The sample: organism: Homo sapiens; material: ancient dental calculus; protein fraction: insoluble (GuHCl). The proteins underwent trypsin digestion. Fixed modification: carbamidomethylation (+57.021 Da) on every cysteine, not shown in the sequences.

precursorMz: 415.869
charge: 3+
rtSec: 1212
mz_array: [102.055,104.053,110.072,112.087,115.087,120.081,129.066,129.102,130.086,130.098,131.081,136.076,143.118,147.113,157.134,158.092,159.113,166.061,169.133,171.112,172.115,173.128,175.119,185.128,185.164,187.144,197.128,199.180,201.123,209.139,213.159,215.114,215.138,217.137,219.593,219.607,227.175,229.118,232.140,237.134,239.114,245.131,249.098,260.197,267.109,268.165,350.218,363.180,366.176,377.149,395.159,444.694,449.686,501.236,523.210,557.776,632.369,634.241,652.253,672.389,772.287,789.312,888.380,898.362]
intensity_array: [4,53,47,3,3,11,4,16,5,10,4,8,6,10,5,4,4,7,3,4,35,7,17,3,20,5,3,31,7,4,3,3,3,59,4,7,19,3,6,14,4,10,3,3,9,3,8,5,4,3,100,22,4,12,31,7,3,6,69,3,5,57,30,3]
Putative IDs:
* MLIVHECMGR	99%
Modified residues: only the fixed ones
Share of listed intensity explained: 77%
Bonds covered: 9 of 9
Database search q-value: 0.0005
Residues whose order the peaks leave open: none
Assigned peaks: 395.159 y6^2 | 652.253 y5 | 217.137 a2 | 789.312 y6 | 104.053 immonium M | 110.072 immonium H | 199.180 internal-LI-28 | 523.210 y4 | 888.380 y7 | 444.694 y7^2 | 185.164 internal-IV-28 | 227.175 internal-LI | 175.119 y1 | 237.134 internal-VH | 501.236 y8^2 | 245.131 b2 | 267.109 internal-HE | 350.218 internal-IVH | 557.776 y9^2 | 634.241 y5-18 | 232.140 y2 | 363.180 y3 | 772.287 y6-17 | 209.139 internal-VH-28 | 158.092 y1-17 | 239.114 internal-HE-28 | 102.055 immonium E | 366.176 internal-VHE | 213.159 internal-IV | 249.098 internal-HE-18 | 112.087 immonium R-17 | 215.114 y2-17